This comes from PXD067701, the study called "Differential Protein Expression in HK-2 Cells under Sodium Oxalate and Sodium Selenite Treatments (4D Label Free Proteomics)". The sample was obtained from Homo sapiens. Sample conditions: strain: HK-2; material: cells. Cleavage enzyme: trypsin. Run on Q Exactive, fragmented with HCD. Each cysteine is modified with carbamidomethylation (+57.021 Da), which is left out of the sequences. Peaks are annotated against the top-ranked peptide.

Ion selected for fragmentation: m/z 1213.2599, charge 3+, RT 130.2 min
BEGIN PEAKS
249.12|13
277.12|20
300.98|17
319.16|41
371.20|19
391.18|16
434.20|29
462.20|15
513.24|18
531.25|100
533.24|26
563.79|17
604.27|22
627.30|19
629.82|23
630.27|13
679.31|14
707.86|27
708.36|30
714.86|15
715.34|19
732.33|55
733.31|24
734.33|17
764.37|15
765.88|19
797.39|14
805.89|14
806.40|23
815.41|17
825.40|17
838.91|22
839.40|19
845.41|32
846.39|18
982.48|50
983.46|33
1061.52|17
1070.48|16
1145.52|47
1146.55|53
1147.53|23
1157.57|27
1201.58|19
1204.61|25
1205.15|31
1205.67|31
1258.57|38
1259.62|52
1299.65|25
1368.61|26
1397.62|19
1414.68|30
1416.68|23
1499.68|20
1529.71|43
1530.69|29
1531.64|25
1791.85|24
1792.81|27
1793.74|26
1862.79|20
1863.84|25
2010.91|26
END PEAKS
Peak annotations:
- 319.16: y3 +GDK
- 434.20: y4 +N[Deamidated]
- 531.25: y5 +P
- 732.33: y7 +SN
- 845.41: y8 +I
- 1145.52: y10 +YH
- 629.82: y11++ +L
- 1414.68: y13 +GV
- 707.86: y13++
- 1529.71: y14 +D
- 838.91: y15++ +F
- 1791.85: y16 +D
- 277.12: b2 +FE
- 462.20: b4 +NA
- 533.24: b5 +A
- 604.27: b6 +A
- 1299.65: b13
- 714.86: b14++ +E
- 764.37: b15++ +V
- 513.24: y5-H2O
- 982.48: b10-H2O
- 983.46: b10-NH3
- 805.89: b16-H2O++
- 806.40: b16-NH3++
- 249.12: a2
- 371.20: internal AGNK
- 708.36: y13++ isotope
Match: FENAAAGNKPEAVEVTFADFDGVLYHISNPN[Deamidated]GDK
Est. probability: 0.90
Molecular formula: C162H237N41O55; Precursor mass error: +15.7 ppm; Bonds covered: 18 of 33; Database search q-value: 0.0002; Species: Homo sapiens; Neutral mass: 3636.758 Da; Stretches of unproven order: F1-E2, N3-A4, G7-V13, T16-A18, G22-V23, Y25-H26, S28-N29, G32-K34